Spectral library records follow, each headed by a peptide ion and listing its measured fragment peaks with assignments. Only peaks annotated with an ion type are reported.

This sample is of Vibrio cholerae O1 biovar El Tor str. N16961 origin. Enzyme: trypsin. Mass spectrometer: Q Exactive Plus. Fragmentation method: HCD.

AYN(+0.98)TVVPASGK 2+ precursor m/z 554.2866
[129.102,0.32] y1-H2O; [130.086,0.08] y1-NH3; [136.075,0.69] imm(Y); [147.112,0.13] y1; [189.086,0.10] internal-N(+0.98)T-CO; [199.143,0.08] internal-VV; [207.112,0.84] a2; [217.081,0.10] internal-N(+0.98)T;
[235.106,0.21] b2; [279.095,0.07] internal-YN(+0.98); [291.164,0.16] y3; [298.138,0.09] internal-N(+0.98)TV-H2O; [316.149,0.09] internal-N(+0.98)TV; [350.133,0.08] b3; [433.166,0.07] b4-H2O; [441.242,0.09] y5-H2O;
[451.177,0.06] b4; [459.254,1.00] y5; [558.322,0.46] y6; [657.390,0.17] y7; [758.436,0.17] y8; [855.453,0.08] y9-H2O; [873.464,0.33] y9
Match confidence: 99%